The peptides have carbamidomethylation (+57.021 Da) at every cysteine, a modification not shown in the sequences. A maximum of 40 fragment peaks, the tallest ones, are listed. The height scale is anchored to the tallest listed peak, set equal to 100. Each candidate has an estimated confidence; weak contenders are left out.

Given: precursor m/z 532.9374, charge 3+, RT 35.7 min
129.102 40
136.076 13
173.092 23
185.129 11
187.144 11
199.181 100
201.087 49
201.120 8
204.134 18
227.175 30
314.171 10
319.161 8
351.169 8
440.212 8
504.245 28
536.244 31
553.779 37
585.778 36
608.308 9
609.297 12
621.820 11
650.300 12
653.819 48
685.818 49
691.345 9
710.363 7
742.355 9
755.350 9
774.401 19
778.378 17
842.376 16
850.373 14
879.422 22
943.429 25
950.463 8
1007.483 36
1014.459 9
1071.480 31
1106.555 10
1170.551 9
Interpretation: IIAEVGATSM[Oxidation]KEM[Oxidation]GK, probability 99%
Chemical formula: C66H117N17O24S2
Error: +0.3 ppm
Backbone bonds with an ion: 12 of 14
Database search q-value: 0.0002
Precursor neutral mass: 1595.790 Da
Residues whose order the peaks leave open: K11-E12, G14-K15
Assignments:
mz,ion
204.134,y2+
351.169,y3+
608.308,y5+
755.350,y6+
842.376,y7+
943.429,y8+
1014.459,y9+
1071.480,y10+
536.244,y10++
1170.551,y11+
585.778,y11++
650.300,y12++
685.818,y13++
742.355,y14++
227.175,b2+
129.102,y1-H2O+
691.345,y6-CH4SO+
778.378,y7-CH4SO+
879.422,y8-CH4SO+
950.463,y9-CH4SO+
1007.483,y10-CH4SO+
504.245,y10-CH4SO++
1106.555,y11-CH4SO+
553.779,y11-CH4SO++
653.819,y13-CH4SO++
710.363,y14-CH4SO++
199.181,a2+
173.092,int AT
185.129,int IA
201.087,int AE
314.171,int IAE

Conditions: Sample species: Segatella baroniae B14. Recorded for this sample: strain: B14; material: cells; medium: M2-B. Digestion was done with trypsin. MS instrument: Q Exactive HF | fragmentation: HCD.